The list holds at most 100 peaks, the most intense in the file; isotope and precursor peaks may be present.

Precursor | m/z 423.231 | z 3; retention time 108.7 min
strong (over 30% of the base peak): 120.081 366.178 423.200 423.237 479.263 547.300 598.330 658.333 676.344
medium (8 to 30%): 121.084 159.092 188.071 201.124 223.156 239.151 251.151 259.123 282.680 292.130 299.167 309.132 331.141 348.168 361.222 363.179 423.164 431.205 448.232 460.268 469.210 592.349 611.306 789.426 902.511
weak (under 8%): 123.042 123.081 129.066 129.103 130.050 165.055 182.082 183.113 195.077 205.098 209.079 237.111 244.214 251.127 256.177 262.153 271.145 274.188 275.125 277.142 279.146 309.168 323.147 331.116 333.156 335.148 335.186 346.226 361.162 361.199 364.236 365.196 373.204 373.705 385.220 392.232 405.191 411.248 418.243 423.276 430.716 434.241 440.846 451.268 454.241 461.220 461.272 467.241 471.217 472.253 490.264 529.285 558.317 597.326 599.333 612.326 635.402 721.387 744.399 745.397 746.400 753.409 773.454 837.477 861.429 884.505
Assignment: DIHLLEVRSW (confidence 99%)
Chemical formula: C58H90N16O16; Theoretical neutral mass: 1266.6721 Da; Matched intensity: 41%; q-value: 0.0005; Observed mass: 1266.671 Da; Residues whose order the peaks leave open: D1-H3
Fragment matches: b3 at 366.178 | y4 at 547.300 | y5 at 676.344 | y5-H2O at 658.333 | b4 at 479.263 | y3 at 448.232 | a2 at 201.124 | internal IH at 251.151 | b3-H2O at 348.168 | y6 at 789.426 | y7 at 902.511 | internal IH-CO at 223.156 | y2 at 292.130 | imm W at 159.092 | y3-NH3 at 431.205 | b5 at 592.349 | y1 at 205.098 | internal EVRS at 472.253 | y7-H2O at 884.505 | internal VR at 256.177 | b6^2 at 361.199 | internal IHL at 364.236 | a4 at 451.268 | internal EVR at 385.220 | b6 at 721.387 | y4-H2O at 529.285

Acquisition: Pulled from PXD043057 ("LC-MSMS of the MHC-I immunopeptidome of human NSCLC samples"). The sample was obtained from Homo sapiens. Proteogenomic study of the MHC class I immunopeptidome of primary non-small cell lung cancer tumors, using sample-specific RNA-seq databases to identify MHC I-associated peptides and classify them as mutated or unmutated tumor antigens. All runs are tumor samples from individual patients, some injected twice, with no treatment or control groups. Sample details: material: lung tumor tissue; clinical group: non-small cell lung carcinoma; extract: MHC class I immunoprecipitation (W6/32), eluted peptides. No enzymatic digestion preceded the measurement of these peptides. Analysis was carried out on orbitrap.